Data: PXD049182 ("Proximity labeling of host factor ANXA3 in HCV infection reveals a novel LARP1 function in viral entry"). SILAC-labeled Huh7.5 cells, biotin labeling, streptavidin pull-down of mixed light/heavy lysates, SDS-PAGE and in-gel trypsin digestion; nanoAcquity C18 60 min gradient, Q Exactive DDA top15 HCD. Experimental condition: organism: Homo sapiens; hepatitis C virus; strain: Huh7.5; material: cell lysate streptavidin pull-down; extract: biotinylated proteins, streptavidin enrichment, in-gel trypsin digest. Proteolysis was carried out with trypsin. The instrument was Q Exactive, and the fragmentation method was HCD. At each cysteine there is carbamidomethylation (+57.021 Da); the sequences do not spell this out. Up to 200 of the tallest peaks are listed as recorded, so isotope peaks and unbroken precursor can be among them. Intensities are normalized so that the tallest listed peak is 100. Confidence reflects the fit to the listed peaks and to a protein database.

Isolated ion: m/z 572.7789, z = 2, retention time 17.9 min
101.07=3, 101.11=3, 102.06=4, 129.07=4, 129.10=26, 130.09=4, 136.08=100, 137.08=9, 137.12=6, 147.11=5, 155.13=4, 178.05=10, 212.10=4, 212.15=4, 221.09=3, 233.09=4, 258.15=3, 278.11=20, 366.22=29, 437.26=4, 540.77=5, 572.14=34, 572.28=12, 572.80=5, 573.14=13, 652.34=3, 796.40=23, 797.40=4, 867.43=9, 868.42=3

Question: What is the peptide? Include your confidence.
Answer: GGYAGSSQAPNK[Label:13C(6)15N(2)] 0.99

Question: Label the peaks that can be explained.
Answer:
m/z 101.07: immonium Q
m/z 129.07: int. AG
m/z 136.08: immonium Y
m/z 137.08: immonium Y isotope
m/z 137.12: y1-H2O
m/z 155.13: y1
m/z 212.10: int. PN
m/z 221.09: int. GY
m/z 278.11: b3
m/z 366.22: y3
m/z 437.26: y4
m/z 652.34: y6
m/z 796.40: y8
m/z 797.40: y8 isotope
m/z 867.43: y9

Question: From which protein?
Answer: Ubiquitin-associated protein 2 (UBAP2, Q5T6F2, Homo sapiens), residues 982 to 993.

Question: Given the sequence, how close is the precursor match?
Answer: Compared with the calculated m/z (572.7773), the error amounts to +2.8 ppm.

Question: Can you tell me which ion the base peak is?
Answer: That's immonium Y at m/z 136.08, in other words the immonium ion of tyrosine.

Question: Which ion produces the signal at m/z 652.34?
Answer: The ion at m/z 652.34 is y6, corresponding to the last 6 residues (SQAPNK), charge 1+.